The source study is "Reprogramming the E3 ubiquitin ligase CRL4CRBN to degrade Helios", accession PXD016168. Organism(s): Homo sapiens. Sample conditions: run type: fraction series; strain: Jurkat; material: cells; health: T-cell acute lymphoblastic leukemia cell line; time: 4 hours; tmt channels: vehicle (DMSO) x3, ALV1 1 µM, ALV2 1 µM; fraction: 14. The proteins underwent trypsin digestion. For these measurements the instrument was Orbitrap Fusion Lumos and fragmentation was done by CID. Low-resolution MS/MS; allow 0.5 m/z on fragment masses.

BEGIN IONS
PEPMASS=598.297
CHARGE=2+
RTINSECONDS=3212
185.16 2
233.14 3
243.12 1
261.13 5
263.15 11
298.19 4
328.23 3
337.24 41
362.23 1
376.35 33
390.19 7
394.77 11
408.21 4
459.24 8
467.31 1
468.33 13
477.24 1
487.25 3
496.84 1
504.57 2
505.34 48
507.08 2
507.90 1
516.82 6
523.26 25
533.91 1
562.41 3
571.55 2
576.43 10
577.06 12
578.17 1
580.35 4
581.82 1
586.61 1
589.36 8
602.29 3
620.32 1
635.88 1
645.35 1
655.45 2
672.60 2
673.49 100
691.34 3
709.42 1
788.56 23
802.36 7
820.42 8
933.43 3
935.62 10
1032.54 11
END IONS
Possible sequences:
1) EMFDPAEK[TMT6plex] (99%)
Formula: C50[13C]4H83N10[15N]O17S
Monoisotopic mass: 1194.5794 Da
Matched intensity: 82%
Cleavages seen: 6 of 7
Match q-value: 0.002
Source protein: Caspase-6 (CASP6, P55212)
Location: 29-36
Stretches of unproven order: E1-M2
What each peak is: y4+ (673.49), y2+ (505.34), y4++ (337.24), y1+ (376.35), b4+ (523.26), y5+ (788.56), y6++ (468.33), y5++ (394.77), y6+ (935.62), y3+ (576.43), p-H2O++ (589.36), y6-H2O++ (459.24), b7+ (820.42), b7-H2O+ (802.36), b3-H2O+ (390.19), b2+ (261.13), b3+ (408.21), b6+ (691.34), y4-H2O++ (328.23), a2+ (233.14), b5-H2O+ (602.29), b5+ (620.32)